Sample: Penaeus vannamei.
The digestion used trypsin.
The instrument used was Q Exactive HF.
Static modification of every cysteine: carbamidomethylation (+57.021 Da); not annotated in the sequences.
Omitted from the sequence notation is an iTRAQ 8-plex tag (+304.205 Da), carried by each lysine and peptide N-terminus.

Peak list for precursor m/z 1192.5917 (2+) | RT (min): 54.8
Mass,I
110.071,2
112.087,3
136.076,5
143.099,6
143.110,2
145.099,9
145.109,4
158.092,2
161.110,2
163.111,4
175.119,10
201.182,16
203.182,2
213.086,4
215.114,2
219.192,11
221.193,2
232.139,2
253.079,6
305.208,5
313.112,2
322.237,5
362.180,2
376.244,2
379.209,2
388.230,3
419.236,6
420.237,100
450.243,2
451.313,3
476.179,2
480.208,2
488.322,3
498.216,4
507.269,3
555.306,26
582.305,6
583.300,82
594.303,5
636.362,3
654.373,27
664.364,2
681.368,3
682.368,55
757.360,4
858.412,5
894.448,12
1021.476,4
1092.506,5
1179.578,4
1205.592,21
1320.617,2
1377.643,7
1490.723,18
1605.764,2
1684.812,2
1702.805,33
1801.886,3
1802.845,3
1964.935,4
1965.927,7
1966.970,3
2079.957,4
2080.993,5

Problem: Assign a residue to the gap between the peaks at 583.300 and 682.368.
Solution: With a residue mass of 99.068, valine (V) matches the gap of 99.068.

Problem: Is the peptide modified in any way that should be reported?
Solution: None to report.

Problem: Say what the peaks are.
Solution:
mz,ion
175.119,y1
232.139,y2
379.209,y3
450.243,y4
507.269,y5
594.303,y6
757.360,y7
858.412,y8
1021.476,y9
1092.506,y10
1205.592,y11
1320.617,y12
1377.643,y13
1490.723,y14
1605.764,y15
1702.805,y16
1801.886,y17
1964.935,y18
420.237,b1
583.300,b2
682.368,b3
894.448,b5
1179.578,b8
158.092,y1-NH3
215.114,y2-NH3
362.180,y3-NH3
1684.812,y16-H2O
664.364,b3-H2O
555.306,a2
654.373,a3
213.086,int(PD)
498.216,int(PDIGD)
112.087,imm R-NH3
136.076,imm Y
1965.927,y18 isotope

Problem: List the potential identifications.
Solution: DYVPDIGDLAYTYSGAFGR
ID confidence: almost certain, 99%